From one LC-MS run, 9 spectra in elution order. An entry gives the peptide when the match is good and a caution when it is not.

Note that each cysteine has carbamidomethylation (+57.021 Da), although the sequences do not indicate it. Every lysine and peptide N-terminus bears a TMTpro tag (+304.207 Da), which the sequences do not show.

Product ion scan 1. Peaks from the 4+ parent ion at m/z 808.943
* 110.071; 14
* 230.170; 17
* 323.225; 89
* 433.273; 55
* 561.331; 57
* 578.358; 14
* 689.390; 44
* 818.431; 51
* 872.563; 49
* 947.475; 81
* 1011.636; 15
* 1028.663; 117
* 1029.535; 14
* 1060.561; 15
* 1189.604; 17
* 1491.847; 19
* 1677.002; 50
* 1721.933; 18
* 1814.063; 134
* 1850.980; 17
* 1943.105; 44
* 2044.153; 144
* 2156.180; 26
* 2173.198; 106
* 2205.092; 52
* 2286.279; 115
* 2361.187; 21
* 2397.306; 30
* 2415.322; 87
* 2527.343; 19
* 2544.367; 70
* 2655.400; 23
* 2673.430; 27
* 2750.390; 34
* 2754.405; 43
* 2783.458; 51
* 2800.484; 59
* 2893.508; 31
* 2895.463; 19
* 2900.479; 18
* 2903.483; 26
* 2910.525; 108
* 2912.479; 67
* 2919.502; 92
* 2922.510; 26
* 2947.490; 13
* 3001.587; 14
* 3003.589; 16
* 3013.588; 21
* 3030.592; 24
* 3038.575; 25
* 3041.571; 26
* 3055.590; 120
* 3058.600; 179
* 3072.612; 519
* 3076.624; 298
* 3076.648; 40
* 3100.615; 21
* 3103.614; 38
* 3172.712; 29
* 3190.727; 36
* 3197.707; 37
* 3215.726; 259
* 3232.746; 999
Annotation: none made
Candidates, best first: unassigned
Precursor neutral mass: 3231.743 Da

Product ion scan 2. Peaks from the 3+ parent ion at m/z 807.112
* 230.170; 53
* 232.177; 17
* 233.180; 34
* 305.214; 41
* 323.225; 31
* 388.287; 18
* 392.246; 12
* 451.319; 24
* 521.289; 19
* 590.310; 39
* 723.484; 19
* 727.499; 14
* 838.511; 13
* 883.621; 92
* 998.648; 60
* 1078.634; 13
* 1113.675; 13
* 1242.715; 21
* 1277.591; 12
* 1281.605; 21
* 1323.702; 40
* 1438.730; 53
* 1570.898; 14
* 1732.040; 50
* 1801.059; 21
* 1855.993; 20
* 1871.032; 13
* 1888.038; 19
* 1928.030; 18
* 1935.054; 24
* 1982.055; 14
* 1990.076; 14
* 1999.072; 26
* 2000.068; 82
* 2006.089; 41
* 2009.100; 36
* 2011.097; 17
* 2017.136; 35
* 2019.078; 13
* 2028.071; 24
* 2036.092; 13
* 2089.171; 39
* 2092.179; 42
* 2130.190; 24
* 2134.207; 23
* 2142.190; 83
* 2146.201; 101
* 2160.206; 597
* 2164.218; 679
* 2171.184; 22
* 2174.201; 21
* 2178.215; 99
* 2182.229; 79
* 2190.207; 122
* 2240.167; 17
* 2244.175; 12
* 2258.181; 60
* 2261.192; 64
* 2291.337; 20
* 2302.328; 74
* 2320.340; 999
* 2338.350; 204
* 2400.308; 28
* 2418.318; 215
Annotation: none made
Candidates, best first: no confident match
Precursor neutral mass: 2418.314 Da

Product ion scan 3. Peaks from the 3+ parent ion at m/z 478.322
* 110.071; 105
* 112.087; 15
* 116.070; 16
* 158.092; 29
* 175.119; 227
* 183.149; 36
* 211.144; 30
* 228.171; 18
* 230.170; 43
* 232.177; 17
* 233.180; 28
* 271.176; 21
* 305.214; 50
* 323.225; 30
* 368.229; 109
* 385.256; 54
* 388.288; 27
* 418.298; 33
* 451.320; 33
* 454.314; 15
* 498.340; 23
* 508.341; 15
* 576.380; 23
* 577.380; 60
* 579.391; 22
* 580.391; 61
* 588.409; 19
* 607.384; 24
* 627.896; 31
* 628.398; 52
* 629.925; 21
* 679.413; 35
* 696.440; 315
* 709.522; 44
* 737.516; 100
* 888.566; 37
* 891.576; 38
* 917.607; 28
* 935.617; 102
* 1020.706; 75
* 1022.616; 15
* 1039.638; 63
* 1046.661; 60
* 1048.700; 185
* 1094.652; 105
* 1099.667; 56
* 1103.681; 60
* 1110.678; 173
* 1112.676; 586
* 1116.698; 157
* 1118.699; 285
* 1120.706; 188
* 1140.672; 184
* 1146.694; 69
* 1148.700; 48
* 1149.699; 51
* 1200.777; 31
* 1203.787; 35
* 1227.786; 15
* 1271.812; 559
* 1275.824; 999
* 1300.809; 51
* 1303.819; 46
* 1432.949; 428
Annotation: 175.119 y1 +R, 385.256 y3 +PL, 498.340 y4 +L, 696.440 y6 +PT, 737.516 b1 +K, 935.617 b3 +PT, 1048.700 b4 +L, 629.925 b6++ +PL, 158.092 y1-NH3, 271.176 y2-NH3, 368.229 y3-NH3, 679.413 y6-NH3, 917.607 b3-H2O, 709.522 a1, 1020.706 a4, 1432.949 precursor, 112.087 imm(R-NH3), 305.214 cleaved tag
Candidates, best first:
  KPTLPLR, 0.65
  something unlisted, 0.35
Precursor neutral mass: 1431.944 Da

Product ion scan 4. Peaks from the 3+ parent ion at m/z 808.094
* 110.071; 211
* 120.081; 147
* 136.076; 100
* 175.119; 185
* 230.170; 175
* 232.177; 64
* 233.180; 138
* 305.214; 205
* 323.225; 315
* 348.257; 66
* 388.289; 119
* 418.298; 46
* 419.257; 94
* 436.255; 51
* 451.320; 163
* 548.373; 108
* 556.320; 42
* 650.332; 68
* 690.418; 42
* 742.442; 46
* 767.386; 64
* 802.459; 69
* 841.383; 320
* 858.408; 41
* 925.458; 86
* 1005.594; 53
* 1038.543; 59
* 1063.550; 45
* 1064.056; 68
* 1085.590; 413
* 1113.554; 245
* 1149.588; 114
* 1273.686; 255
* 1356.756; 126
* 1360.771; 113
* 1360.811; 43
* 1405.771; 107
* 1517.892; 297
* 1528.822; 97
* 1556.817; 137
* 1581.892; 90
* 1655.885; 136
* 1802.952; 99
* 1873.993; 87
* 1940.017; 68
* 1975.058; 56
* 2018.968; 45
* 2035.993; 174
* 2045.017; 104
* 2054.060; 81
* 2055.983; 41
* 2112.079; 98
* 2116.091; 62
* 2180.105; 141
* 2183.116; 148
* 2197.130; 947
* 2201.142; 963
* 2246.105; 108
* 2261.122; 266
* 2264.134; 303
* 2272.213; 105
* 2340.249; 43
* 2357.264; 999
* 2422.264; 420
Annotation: 175.119 y1 +R, 419.257 b1 +N, 1802.952 b12, 2422.264 precursor, 110.071 imm(H), 120.081 imm(F), 305.214 cleaved tag
Candidates, best first:
  NFCVVHRRQMGLSNPFR, 0.55
  something unlisted, 0.45
Precursor neutral mass: 2421.260 Da

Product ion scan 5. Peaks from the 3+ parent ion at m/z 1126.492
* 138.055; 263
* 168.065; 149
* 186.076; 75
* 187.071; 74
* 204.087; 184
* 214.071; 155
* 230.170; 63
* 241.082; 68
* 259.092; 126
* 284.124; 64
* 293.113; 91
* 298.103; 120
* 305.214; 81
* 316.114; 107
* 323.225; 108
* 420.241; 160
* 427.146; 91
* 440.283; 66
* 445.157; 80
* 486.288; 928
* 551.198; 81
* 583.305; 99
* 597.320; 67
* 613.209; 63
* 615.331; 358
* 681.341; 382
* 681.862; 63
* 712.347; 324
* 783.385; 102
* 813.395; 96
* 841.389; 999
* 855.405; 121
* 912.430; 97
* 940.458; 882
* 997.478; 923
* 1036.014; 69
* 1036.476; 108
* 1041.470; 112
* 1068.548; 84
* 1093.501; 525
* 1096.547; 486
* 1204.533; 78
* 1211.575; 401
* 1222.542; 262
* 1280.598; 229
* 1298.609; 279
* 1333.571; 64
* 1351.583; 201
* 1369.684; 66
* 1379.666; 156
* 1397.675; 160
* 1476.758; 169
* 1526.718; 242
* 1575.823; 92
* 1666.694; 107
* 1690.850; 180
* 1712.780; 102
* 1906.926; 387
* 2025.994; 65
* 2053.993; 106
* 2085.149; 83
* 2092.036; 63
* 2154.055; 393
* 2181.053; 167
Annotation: none made
Candidates, best first: unidentified
Precursor neutral mass: 3376.454 Da

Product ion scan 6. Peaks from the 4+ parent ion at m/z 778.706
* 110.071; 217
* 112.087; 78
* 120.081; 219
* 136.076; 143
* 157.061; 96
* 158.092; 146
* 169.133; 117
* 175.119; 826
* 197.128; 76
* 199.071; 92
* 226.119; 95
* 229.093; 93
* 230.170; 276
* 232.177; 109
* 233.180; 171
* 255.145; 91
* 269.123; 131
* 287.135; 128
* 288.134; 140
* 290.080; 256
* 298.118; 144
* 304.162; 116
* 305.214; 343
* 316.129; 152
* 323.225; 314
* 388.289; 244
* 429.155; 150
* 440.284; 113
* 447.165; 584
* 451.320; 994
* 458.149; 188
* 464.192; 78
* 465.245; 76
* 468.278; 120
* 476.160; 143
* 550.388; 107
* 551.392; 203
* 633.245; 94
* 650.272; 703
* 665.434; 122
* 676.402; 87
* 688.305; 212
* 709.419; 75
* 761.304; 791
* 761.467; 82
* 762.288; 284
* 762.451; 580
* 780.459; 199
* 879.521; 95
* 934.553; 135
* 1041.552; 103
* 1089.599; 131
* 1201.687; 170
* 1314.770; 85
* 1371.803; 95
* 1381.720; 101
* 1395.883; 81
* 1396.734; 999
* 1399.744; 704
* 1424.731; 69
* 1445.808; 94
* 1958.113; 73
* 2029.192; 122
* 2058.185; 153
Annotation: 451.320 y1 +K, 1201.687 b4, 1314.770 b5 +L, 1445.808 b6 +M, 136.076 imm(Y), 305.214 cleaved tag
Candidates, best first:
  KWYDLMIQNKDELAK, 0.70
  something unlisted, 0.30
Precursor neutral mass: 3110.795 Da

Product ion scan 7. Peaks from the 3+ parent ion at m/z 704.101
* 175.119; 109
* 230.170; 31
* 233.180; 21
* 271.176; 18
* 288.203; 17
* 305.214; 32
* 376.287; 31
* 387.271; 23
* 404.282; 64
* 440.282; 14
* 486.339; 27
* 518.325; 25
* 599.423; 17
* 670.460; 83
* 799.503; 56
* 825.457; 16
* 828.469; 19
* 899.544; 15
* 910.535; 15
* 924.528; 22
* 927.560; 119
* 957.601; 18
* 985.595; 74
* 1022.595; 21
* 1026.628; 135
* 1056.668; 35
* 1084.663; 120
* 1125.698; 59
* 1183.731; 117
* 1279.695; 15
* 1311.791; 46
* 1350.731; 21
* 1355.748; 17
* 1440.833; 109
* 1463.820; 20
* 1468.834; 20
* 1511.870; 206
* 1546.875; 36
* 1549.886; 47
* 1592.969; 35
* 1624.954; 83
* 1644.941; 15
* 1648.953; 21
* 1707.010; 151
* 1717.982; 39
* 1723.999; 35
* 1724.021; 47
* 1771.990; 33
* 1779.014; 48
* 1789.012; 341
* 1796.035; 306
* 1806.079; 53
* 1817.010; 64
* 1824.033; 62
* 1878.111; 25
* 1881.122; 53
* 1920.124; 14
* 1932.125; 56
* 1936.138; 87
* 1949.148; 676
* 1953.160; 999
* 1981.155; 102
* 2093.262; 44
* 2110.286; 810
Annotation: none made
Candidates, best first: not identified
Precursor neutral mass: 2109.281 Da

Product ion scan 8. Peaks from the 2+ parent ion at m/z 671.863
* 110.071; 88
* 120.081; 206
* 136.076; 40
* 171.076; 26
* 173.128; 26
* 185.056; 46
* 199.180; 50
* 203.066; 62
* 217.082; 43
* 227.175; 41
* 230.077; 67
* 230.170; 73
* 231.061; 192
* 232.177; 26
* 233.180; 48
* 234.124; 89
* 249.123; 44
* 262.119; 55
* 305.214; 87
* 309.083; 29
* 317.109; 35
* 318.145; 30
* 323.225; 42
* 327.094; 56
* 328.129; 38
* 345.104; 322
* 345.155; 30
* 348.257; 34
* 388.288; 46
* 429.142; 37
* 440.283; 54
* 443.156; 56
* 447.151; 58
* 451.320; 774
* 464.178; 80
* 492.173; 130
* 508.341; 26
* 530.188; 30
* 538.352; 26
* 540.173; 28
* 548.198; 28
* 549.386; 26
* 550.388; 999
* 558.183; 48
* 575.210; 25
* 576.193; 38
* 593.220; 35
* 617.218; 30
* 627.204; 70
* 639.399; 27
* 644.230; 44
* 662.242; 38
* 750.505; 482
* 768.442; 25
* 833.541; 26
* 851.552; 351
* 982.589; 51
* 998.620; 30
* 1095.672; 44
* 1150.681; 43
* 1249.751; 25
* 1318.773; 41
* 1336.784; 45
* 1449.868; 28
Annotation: none made
Candidates, best first: unassigned
Precursor neutral mass: 1341.711 Da

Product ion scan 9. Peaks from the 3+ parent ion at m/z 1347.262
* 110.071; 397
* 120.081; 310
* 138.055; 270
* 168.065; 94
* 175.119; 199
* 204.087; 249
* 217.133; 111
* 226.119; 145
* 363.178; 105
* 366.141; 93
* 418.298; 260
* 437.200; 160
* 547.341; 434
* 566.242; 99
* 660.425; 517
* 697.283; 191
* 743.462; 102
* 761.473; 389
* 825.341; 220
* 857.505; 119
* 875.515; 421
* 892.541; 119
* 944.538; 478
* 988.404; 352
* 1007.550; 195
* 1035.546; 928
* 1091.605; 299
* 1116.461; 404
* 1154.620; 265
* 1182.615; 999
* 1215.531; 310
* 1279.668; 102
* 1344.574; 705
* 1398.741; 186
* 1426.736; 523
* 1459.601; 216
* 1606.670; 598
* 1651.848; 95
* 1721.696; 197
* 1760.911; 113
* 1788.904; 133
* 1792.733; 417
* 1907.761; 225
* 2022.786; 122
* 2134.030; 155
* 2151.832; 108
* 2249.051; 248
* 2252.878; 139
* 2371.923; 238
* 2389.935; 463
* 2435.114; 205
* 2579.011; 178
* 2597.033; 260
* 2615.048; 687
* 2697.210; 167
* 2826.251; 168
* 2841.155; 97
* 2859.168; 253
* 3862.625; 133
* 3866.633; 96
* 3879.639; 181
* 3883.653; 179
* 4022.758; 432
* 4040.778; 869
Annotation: none made
Candidates, best first: unassigned
Precursor neutral mass: 4038.764 Da

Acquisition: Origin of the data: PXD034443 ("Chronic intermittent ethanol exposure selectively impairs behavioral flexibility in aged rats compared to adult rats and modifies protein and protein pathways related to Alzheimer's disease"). The sample was prepared from Rattus norvegicus. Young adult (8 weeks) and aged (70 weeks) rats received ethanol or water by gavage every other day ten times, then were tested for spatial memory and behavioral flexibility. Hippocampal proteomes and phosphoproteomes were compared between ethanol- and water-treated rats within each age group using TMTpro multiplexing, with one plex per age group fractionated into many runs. Conditions of this sample: material: hippocampus; time: aged (70 weeks old at start); tmt mix: ethanol gavage and water gavage rats; fraction: 20. Enzyme used for proteolysis: trypsin. Recorded on Q Exactive HF.